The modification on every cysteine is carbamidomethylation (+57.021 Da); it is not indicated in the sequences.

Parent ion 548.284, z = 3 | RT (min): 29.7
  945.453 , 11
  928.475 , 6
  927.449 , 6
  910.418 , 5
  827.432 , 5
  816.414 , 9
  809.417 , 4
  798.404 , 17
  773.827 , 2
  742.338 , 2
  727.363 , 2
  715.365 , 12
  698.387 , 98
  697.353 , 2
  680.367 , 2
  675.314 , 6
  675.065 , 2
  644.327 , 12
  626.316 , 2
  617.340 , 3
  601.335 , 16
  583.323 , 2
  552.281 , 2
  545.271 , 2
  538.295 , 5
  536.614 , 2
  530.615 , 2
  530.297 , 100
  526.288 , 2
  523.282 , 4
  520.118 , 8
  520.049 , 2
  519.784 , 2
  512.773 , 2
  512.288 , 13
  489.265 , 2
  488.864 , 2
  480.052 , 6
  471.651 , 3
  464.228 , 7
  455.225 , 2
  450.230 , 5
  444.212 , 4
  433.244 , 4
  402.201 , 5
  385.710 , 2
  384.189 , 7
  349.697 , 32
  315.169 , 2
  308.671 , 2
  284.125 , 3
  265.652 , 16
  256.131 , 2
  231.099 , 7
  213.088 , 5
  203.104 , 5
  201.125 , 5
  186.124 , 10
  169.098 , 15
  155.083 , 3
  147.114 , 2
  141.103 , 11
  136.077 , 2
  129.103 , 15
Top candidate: GKEESLATEPAPGTQK [0.99]
Molecular formula: C69H115N19O27
Theoretical neutral mass: 1641.8210 Da
Intensity explained: 82%
Bonds covered: 11 of 15
Precursor neutral mass: 1641.830 Da
Assignments: 129.103 y1-H2O, 147.114 y1, 155.083 PG internal, 169.098 b2-NH3, 186.124 b2, 201.125 SL internal, 203.104 TE-CO internal, 213.088 TE-H2O internal, 231.099 TE internal, 256.131 PGT internal, 265.652 y5^2, 315.169 b3, 349.697 y7^2, 384.189 PGTQ internal, 433.244 y4, 444.212 b4, 464.228 b9-H2O^2, 512.288 y5-H2O, 530.297 y5, 552.281 PAPGTQ internal, 583.323 y6-H2O, 601.335 y6, 626.316 b6-H2O, 644.327 b6, 697.353 b7-H2O, 698.387 y7, 715.365 b7, 798.404 b8-H2O, 809.417 y8-H2O, 816.414 b8, 827.432 y8, 927.449 b9-H2O, 928.475 y9, 945.453 b9

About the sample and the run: The sample comes from Homo sapiens. How were the ions fragmented? By HCD.